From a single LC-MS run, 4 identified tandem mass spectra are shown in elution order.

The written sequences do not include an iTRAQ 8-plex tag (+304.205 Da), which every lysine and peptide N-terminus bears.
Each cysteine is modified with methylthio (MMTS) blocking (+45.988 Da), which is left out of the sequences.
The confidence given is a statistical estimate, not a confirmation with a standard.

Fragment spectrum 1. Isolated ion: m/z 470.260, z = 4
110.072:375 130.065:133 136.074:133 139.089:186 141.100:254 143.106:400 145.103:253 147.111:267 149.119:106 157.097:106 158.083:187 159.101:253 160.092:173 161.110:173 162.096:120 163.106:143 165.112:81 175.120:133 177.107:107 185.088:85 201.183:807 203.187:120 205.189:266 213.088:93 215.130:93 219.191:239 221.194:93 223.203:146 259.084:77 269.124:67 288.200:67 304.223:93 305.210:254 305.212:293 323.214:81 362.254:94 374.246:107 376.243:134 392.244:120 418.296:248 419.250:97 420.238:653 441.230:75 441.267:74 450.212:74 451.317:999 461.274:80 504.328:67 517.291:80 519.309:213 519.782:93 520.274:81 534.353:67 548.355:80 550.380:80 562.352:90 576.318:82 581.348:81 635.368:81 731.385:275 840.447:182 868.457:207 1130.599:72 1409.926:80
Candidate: DVPDHAVLEM(ox)K
Confidence: 99%
Alternatives: none
Assigned peaks:
- imm H, 110.072
- intact tag, 305.212
- a1, 392.244
- b1, 420.238
- y1, 451.317
- y5-H2O++, 461.274
- b2, 519.309
- b7++, 519.782
- y2-CH4SO, 534.353
- b8++, 576.318
- b4, 731.385
- a5, 840.447
- b5, 868.457
- y7-NH3, 1130.599

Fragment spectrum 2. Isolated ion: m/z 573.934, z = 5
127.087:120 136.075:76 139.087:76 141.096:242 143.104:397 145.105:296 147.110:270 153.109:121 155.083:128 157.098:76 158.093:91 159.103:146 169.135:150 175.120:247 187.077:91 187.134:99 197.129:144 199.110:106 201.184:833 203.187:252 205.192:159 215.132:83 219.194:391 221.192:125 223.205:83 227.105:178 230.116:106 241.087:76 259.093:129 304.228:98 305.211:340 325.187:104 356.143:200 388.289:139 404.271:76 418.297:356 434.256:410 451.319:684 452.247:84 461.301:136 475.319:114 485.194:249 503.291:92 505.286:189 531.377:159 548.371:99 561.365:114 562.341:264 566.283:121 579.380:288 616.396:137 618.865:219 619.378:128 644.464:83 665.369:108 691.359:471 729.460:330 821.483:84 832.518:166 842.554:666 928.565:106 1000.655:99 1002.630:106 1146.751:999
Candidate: EAGELKPEEEITVGPVQK
Confidence: 90%
Alternatives: none
Assigned peaks:
- intact tag, 305.211
- PVQ internal, 325.187
- b1, 434.256
- y1, 451.319
- b2, 505.286
- y2-H2O, 561.365
- y2-NH3, 562.341
- y2, 579.380
- b6++, 618.865
- b4, 691.359
- y5, 832.518

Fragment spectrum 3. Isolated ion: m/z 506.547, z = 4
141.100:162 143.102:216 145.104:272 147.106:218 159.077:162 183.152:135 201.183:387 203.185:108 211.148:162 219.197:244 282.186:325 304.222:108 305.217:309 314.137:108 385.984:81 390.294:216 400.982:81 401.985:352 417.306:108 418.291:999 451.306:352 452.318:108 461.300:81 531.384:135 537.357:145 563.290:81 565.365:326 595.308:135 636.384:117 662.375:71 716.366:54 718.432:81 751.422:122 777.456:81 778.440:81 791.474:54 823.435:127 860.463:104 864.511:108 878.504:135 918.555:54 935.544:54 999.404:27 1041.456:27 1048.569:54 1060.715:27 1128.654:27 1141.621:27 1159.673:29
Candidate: LFPDTPLALDANK
Confidence: 99%
Alternatives: none
Assigned peaks:
- PDT internal, 314.137
- b1, 418.291
- b2, 565.365
- PDTPLA internal, 595.308
- y4, 751.422
- b4, 777.456
- y5, 864.511
- b5, 878.504
- y6, 935.544
- y8-NH3, 1128.654
- b8, 1159.673

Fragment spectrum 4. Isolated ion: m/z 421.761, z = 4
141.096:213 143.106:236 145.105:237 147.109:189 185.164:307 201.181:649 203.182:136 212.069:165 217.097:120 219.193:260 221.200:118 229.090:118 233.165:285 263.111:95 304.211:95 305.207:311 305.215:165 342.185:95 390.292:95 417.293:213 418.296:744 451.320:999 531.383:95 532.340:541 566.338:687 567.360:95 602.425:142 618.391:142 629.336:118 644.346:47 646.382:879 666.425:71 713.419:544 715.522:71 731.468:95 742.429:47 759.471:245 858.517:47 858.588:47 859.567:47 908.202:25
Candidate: LNNLVLFDK
Confidence: 99%
Alternatives: none
Assigned peaks:
- intact tag, 305.215
- b1, 418.296
- y1, 451.320
- b2, 532.340
- y2, 566.338
- a3, 618.391
- b3, 646.382
- y3, 713.419
- a4, 731.468
- b4-NH3, 742.429
- b4, 759.471

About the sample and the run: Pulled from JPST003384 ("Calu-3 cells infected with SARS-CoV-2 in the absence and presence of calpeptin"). Species sampled: Homo sapiens. The sample: strain: Calu-3; material: cells. Digestion enzyme: trypsin. The measurements were made on TripleTOF 5600.